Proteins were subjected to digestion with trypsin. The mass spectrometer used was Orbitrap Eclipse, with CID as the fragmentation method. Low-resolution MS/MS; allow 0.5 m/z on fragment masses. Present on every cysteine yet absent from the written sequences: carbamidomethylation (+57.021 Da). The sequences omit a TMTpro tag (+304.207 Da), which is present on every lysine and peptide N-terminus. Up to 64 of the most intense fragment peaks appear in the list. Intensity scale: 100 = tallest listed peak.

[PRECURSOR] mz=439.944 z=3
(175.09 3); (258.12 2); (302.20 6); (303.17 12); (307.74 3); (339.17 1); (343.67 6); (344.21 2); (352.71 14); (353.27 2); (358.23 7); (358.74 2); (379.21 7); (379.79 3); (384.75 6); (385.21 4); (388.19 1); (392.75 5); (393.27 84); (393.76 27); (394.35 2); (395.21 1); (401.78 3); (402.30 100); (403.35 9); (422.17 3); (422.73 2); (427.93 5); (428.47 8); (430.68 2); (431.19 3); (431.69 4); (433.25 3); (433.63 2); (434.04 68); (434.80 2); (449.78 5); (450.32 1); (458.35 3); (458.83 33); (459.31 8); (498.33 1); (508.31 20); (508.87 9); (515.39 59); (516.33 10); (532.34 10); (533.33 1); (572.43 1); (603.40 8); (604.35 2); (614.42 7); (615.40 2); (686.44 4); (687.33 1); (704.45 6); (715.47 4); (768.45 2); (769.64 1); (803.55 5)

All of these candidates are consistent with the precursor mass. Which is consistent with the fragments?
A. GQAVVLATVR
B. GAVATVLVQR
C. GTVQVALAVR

Selected: B, GAVATVLVQR.

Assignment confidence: very strong, 99%
Labelled peaks: y1 = 175.09; y2 = 303.17; y5^2 = 307.74; b5^2 = 352.71; y6^2 = 358.23; b6-H2O^2 = 393.27; y7^2 = 393.76; y3 = 402.30; y3 13C = 403.35; b2 = 433.25; p-H2O^3 = 434.04; b7^2 = 458.83; b8^2 = 508.31; y4 = 515.39; y4 13C = 516.33; b3 = 532.34; b3 13C = 533.33; b4 = 603.40; b4 13C = 604.35; y5 = 614.42; y5 13C = 615.40; b5-H2O = 686.44; b5-H2O 13C = 687.33; b5 = 704.45; y6 = 715.47; b6 = 803.55